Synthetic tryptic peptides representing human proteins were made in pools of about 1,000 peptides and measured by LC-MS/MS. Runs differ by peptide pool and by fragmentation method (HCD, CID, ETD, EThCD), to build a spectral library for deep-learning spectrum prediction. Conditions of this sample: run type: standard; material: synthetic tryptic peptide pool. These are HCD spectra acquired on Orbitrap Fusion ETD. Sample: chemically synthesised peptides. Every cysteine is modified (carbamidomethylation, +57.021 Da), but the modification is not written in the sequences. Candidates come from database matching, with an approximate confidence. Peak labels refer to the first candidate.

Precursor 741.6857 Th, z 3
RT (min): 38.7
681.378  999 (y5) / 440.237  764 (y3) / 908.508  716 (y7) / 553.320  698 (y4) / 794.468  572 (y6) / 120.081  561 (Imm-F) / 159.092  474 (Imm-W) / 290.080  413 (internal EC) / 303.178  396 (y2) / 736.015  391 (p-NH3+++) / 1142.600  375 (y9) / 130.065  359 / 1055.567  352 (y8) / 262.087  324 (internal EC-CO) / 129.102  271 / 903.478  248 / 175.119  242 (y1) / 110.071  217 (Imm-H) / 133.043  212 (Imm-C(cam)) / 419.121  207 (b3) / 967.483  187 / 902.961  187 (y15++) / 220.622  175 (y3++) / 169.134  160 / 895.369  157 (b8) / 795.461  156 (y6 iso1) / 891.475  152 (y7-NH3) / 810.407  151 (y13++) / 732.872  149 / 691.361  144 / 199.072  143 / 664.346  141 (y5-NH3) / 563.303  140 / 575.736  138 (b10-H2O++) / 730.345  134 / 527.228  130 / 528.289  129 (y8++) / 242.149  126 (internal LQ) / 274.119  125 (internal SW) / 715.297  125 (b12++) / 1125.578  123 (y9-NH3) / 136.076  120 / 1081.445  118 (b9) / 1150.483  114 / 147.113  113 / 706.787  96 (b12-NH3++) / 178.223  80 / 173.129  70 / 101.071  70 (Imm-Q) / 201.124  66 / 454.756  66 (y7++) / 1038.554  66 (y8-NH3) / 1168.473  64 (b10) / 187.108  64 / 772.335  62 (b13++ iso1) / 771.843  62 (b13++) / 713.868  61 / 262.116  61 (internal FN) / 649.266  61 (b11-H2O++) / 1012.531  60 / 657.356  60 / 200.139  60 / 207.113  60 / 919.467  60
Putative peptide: EECGKGFSWSFNLQIHQR
How sure: almost certain
Formula: C98H143N29O29S
Monoisotopic mass: 2222.0327 Da
Error: +1.1 ppm
Intensity explained: 78%
Specificity: one end was not made by the enzyme